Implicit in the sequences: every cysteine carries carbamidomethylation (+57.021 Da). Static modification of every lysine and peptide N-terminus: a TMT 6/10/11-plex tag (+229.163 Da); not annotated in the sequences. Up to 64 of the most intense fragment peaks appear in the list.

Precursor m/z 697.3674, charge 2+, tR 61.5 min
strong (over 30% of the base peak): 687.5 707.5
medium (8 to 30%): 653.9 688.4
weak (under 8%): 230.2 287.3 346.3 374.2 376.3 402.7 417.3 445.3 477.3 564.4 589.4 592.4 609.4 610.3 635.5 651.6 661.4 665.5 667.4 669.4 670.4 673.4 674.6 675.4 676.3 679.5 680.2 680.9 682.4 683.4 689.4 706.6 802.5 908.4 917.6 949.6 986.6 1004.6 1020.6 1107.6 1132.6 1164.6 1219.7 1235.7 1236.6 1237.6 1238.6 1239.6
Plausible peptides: {"GSAFDPLSQSR": "99%"}
Formula: C57[13C]4H97N16[15N]O20
Share of listed intensity explained: 68%
Bonds covered: 8 of 10
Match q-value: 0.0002
From protein: Intraflagellar transport protein 88 homolog (IFT88, Q13099)
Protein positions: 110-120
Species: Homo sapiens
Measured neutral mass: 1392.720 Da
Residues the ladder does not order: G1-S2, P6-L7
Peak identities: 374.2 is b2; 445.3 is b3; 477.3 is y4; 564.4 is a4; 592.4 is b4; 669.4 is y6-H2O; 670.4 is y6-NH3; 679.5 is a5; 687.5 is y6; 707.5 is b5; 917.6 is b7; 949.6 is y8; 1004.6 is b8; 1132.6 is b9; 1219.7 is b10

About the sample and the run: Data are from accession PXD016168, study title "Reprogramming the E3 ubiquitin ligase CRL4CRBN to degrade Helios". Derived from Homo sapiens. Sample conditions: run type: fraction series; strain: Jurkat; material: cells; health: T-cell acute lymphoblastic leukemia cell line; time: 4 hours; tmt channels: vehicle (DMSO) x3, ALV1 1 µM, ALV2 1 µM; fraction: 22. Peptides were produced with trypsin as the protease. Setup: Orbitrap Fusion Lumos, CID. Fragments were measured at unit resolution, so match them within 0.5 m/z.